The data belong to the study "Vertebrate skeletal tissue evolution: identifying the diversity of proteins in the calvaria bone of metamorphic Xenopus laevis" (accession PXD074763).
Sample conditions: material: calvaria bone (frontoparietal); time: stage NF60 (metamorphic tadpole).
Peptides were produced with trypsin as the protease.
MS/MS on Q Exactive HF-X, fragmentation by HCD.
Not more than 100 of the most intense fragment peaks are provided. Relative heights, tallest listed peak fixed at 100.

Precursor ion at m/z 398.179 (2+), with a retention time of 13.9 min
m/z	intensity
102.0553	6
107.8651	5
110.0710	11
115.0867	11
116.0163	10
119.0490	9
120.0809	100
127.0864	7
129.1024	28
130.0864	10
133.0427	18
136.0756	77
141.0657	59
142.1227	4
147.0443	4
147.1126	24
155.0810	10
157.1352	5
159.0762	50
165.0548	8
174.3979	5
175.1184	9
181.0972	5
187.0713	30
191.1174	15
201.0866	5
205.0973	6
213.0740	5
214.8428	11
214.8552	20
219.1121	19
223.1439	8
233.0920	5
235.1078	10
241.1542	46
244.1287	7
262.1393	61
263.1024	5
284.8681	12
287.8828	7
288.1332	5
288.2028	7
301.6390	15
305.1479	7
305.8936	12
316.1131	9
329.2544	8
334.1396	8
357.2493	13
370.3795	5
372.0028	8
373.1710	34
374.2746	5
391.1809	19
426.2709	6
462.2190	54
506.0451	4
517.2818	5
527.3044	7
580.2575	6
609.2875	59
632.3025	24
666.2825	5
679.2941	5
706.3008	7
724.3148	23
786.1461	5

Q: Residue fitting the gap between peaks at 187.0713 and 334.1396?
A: The separation is 147.0683, consistent with phenylalanine (F) at residue mass 147.0684.

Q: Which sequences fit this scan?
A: ADFAEDK
Posterior probability: 99%

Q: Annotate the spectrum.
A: Imm-E at 102.0553 | Imm-F at 120.0809 | y1-H2O at 129.1024 | y1-NH3 at 130.0864 | y1 at 147.1126 | a2 at 159.0762 | b2 at 187.0713 | FA-CO internal at 191.1174 | AE internal at 201.0866 | FA internal at 219.1121 | DF-CO internal at 235.1078 | y2-H2O at 244.1287 | y2 at 262.1393 | DF internal at 263.1024 | y5++ at 305.1479 | AED internal at 316.1131 | b3 at 334.1396 | y3-H2O at 373.1710 | y3 at 391.1809 | y4 at 462.2190 | y5 at 609.2875 | y6-H2O at 706.3008 | y6 at 724.3148

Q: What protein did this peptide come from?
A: Albumin (ALB, P02769, Bos taurus), residues 330 to 336.

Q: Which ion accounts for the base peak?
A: Ion Imm-F is the peak at m/z 120.0809: the immonium ion of phenylalanine.

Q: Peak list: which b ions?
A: b2 and b3.

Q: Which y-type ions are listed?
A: y1, y2, y3, y4, y5 and y6.